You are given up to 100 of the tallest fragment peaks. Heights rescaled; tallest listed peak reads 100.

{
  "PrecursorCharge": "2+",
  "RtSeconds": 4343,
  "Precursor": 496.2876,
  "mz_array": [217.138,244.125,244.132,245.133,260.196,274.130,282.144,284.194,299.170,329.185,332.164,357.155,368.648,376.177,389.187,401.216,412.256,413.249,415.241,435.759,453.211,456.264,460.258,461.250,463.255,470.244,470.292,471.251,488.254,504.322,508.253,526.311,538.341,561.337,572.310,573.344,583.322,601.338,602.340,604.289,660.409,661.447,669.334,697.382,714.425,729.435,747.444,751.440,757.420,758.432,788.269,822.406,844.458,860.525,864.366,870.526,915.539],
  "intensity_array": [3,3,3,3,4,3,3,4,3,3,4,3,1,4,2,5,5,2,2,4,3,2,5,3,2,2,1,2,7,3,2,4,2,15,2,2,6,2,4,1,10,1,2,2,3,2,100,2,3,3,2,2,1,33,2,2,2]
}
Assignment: MLSVGMLIK
P(correct): 0.99
Lower-ranked matches: nothing close
Mods: none
Chemical formula: C44H82N10O11S2
Theoretical neutral mass: 990.5606 Da
Mass error: +0.1 ppm
Order not shown by the fragments: M6-L7, I8-K9
Matched peaks:
- 217.138: a2
- 245.133: b2
- 260.196: y2
- 332.164: b3
- 460.258: a5
- 470.244: b5-H2O
- 488.254: b5
- 504.322: y4
- 561.337: y5
- 660.409: y6
- 729.435: y7-H2O
- 747.444: y7
- 860.525: y8

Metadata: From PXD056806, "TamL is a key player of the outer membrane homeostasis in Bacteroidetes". In terms of species, the sample is from Flavobacterium johnsoniae. Sample conditions: medium: CYE medium. For digestion, trypsin was used. The instrument was timsTOF Pro.